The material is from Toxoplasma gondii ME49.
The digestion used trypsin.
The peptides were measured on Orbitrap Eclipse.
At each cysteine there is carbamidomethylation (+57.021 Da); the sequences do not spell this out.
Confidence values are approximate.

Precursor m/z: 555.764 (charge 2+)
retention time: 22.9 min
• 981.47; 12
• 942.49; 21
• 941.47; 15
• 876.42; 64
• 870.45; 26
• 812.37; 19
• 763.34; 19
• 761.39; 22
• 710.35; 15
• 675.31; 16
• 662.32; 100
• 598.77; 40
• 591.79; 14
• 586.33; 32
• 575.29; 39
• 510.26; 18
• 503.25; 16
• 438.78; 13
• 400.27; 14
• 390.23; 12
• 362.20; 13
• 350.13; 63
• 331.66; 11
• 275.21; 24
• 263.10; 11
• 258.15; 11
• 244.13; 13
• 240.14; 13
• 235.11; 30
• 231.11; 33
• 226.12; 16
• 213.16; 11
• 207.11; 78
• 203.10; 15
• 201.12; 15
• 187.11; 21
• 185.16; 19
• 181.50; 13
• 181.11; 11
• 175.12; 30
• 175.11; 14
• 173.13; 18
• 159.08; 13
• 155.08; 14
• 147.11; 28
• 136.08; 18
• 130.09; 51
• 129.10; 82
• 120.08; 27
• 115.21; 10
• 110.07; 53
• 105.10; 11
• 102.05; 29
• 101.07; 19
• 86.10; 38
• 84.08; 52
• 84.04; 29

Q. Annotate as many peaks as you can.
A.
- 120.08: F immonium
- 175.12: y1
- 207.11: a2
- 226.12: int(VSG-H2O)
- 235.11: b2
- 244.13: int(VSG)
- 350.13: b3
- 575.29: y6
- 662.32: y7
- 761.39: y8
- 876.42: y9

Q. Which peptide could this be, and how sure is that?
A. SFDVSGSAANR
Probability correct: 99%

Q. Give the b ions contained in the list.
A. b2 and b3.

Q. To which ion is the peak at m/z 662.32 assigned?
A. What appears at m/z 662.32 is y7, namely the last 7 residues (SGSAANR), charge 1+.

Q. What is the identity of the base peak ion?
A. At m/z 662.32 the ion is y7, which denotes the last 7 residues (SGSAANR), charge 1+.

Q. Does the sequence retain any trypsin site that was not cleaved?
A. No missed cleavages.